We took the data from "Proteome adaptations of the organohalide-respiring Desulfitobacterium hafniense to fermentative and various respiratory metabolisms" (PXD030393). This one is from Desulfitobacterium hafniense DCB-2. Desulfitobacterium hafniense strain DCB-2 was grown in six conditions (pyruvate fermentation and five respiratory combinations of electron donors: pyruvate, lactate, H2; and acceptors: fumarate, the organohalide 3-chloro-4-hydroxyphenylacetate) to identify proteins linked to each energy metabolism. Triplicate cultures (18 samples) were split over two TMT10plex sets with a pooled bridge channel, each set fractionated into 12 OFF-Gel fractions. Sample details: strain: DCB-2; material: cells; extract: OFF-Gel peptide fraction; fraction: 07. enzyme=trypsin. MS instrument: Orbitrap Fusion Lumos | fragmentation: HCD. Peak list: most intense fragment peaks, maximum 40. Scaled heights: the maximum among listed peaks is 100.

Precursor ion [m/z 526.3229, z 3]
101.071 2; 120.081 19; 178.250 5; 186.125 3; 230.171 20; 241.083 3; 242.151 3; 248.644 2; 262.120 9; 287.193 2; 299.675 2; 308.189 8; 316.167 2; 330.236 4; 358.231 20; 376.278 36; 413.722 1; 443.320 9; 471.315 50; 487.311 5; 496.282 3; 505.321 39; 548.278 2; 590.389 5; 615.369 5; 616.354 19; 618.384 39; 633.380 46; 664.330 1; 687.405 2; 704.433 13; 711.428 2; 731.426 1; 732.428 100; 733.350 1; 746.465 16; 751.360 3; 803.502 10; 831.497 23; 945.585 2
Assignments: [(376.278, "y1"), (505.321, "y2"), (633.380, "y3"), (746.465, "y4"), (287.193, "b1"), (358.231, "b2"), (471.315, "b3"), (618.384, "b4"), (732.428, "b5"), (831.497, "b6"), (487.311, "y2-H2O"), (615.369, "y3-H2O"), (616.354, "y3-NH3"), (308.189, "y3-H2O²⁺"), (330.236, "a2"), (443.320, "a3"), (590.389, "a4"), (704.433, "a5"), (803.502, "a6"), (242.151, "internal LQ"), (262.120, "internal FN"), (101.071, "Q immonium"), (120.081, "F immonium"), (230.171, "tag ion")]
Peptide matches:
  (tmt)-GAIFNVLQEK(tmt), 99%
Calculated mass: 1575.9390 Da | Precursor mass error: +5.0 ppm | Bonds covered: 9 of 9 | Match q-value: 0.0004 | From protein: Methyltransferase (Dhaf_3830, B8FRT6) | Protein positions: 30-39 | Species: Desulfitobacterium hafniense | Residues the ladder does not order: none